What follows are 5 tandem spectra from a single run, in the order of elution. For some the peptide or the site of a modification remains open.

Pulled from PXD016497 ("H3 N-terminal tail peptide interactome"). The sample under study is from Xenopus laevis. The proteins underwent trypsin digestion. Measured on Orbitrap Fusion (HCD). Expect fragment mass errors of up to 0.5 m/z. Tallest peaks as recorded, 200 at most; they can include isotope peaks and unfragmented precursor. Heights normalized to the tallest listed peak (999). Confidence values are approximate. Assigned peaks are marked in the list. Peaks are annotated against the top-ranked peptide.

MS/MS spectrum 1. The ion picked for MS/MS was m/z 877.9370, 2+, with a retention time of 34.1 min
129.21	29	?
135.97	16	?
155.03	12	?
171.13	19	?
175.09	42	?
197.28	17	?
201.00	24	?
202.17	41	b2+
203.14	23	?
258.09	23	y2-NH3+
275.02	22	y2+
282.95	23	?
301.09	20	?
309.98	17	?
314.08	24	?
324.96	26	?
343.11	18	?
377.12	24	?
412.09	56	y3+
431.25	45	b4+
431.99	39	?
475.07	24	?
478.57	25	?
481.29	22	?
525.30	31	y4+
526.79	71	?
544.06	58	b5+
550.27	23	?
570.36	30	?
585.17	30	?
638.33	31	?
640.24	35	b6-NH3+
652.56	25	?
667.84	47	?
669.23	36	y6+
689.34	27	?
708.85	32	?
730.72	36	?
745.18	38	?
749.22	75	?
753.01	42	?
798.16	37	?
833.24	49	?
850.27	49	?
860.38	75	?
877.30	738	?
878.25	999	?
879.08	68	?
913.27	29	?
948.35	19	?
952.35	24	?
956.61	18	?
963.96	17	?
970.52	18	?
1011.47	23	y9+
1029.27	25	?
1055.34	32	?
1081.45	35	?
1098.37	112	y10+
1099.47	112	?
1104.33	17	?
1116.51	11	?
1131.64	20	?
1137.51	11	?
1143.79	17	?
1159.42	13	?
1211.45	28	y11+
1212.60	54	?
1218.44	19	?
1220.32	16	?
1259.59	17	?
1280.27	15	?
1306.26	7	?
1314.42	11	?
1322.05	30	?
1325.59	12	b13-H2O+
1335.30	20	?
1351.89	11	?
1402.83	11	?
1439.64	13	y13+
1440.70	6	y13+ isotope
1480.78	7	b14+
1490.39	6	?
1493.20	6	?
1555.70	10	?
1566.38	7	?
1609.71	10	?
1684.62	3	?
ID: SNNDLISVQN[+0.9840]GSLHQK
Assignment confidence: fair
Also possible: SNNDLISVQ[+0.9840]NGSLHQK (speculative)
The peaks do not settle the modification site.
Observed mass: 1753.859 Da

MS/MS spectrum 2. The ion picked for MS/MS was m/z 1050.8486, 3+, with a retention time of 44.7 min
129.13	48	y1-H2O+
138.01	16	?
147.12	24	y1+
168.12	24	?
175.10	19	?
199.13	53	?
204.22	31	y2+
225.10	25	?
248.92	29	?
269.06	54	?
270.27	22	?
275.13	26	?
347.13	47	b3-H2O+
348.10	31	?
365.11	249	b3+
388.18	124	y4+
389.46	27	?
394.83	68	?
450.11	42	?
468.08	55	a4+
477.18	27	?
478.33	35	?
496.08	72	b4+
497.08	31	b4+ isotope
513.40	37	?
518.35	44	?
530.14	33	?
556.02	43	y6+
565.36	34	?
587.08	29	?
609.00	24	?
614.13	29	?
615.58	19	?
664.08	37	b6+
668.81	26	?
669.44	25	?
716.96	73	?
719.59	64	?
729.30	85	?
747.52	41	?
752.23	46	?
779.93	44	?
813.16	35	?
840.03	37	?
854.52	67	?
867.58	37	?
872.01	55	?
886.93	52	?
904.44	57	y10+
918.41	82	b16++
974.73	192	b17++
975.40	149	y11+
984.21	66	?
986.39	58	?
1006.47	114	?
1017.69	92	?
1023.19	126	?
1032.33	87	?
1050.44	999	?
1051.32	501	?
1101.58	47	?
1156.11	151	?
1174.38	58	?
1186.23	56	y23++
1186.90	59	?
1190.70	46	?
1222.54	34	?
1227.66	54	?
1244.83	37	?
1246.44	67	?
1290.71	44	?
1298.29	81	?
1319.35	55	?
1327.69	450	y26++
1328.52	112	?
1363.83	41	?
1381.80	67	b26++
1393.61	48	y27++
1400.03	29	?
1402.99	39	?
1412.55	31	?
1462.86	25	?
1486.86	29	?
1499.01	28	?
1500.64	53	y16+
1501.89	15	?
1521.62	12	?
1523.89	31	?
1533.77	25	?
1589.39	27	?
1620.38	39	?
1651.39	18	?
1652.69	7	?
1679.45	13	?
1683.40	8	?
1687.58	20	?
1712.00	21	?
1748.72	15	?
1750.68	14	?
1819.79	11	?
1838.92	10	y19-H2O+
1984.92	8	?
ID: INHMPADTRQEIQDGQINIASSSSPAPSGK picked at isotope +1
Assignment confidence: good
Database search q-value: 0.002; Observed mass: 3149.524 Da (M+1 peak)

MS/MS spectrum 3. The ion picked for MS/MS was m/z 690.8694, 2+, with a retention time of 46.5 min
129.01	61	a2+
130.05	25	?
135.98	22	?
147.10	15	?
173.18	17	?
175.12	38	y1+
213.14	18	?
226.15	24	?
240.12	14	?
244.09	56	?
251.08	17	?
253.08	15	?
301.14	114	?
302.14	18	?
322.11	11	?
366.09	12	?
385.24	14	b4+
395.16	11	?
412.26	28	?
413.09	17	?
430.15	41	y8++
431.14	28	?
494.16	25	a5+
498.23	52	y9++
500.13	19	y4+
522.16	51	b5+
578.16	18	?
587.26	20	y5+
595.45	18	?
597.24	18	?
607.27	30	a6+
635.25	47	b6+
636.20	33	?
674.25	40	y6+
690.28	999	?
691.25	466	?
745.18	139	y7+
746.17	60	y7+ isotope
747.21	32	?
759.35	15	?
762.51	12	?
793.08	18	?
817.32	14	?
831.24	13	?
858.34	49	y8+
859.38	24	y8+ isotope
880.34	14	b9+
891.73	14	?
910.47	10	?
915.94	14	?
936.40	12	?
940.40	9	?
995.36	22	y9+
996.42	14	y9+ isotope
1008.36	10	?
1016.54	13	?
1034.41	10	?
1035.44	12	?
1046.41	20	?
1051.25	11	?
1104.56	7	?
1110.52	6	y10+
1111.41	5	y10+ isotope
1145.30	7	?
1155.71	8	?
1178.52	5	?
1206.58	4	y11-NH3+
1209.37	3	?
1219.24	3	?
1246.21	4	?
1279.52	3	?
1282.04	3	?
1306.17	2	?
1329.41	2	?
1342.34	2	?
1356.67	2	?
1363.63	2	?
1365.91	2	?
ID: VGLDHIASSPLDR picked at isotope +1
Assignment confidence: firm
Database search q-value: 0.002; Observed mass: 1379.724 Da (M+1 peak)

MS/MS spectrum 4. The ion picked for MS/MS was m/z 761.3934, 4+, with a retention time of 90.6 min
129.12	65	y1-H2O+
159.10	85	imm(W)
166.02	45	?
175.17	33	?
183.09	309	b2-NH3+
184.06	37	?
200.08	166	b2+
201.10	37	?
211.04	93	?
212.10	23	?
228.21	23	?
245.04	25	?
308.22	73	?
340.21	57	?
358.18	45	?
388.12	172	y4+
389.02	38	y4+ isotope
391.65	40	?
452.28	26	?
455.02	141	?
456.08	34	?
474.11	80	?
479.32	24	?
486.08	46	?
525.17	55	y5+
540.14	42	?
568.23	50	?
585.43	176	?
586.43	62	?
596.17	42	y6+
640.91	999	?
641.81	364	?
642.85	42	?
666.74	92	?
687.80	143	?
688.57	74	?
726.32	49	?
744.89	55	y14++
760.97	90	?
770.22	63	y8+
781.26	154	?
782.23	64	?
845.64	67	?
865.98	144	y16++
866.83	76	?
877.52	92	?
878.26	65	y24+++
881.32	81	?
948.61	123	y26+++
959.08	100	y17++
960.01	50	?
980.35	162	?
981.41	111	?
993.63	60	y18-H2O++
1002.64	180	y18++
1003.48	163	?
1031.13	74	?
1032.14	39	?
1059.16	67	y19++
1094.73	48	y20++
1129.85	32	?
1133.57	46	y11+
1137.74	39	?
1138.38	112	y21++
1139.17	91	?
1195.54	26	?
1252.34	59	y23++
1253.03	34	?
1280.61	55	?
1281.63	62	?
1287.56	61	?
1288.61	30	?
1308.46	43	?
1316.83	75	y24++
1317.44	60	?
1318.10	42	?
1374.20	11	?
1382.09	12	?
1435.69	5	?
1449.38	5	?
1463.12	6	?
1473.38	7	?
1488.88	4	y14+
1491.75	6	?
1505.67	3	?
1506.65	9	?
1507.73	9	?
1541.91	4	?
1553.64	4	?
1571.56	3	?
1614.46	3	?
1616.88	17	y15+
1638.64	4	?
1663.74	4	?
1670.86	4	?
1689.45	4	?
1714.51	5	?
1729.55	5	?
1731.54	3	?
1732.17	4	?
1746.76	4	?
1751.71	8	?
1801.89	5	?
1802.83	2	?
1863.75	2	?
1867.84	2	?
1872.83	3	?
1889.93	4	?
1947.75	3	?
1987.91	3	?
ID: AQPIEDISAISWNQQVQHILSSAHPSGK picked at isotope +1
Assignment confidence: firm
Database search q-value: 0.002; Observed mass: 3041.544 Da (M+1 peak)

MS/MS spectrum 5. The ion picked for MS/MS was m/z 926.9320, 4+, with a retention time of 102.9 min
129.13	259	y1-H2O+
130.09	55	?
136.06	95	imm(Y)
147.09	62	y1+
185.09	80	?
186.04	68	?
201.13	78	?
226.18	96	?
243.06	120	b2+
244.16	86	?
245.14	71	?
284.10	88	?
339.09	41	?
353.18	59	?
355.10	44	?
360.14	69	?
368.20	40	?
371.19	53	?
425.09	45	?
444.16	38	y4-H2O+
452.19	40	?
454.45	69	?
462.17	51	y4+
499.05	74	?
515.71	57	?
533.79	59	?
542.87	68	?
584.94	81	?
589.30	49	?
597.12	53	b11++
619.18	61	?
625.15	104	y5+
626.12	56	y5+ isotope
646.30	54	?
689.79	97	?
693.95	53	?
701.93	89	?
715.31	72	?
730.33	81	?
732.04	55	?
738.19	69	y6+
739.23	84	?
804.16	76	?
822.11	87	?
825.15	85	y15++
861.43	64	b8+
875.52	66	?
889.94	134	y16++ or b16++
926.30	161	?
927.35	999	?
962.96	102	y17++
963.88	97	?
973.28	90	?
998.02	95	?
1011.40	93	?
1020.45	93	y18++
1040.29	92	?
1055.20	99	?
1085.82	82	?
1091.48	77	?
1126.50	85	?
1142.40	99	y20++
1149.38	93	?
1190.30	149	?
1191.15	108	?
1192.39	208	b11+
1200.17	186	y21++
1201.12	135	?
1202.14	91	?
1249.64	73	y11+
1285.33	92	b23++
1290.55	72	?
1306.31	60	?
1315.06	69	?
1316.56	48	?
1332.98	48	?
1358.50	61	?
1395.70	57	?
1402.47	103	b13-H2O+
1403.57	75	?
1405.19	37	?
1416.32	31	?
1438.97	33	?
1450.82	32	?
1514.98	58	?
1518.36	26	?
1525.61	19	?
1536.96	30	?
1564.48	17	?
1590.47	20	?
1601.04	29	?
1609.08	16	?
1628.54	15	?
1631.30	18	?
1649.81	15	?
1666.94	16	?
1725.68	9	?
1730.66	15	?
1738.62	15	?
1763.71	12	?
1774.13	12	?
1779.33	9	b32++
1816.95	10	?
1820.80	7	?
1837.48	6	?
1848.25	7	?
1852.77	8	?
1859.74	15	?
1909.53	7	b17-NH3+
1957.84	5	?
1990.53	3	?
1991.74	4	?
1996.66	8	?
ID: NKPGYVSDESDIDDEDFETAVKNLNGILYAEDK picked at isotope +1
Assignment confidence: fair
Also possible: NKPGYVSDESDIDDEDFETAVKNLN[+0.9840]GILYAEDK (speculative)
Observed mass: 3703.699 Da (M+1 peak)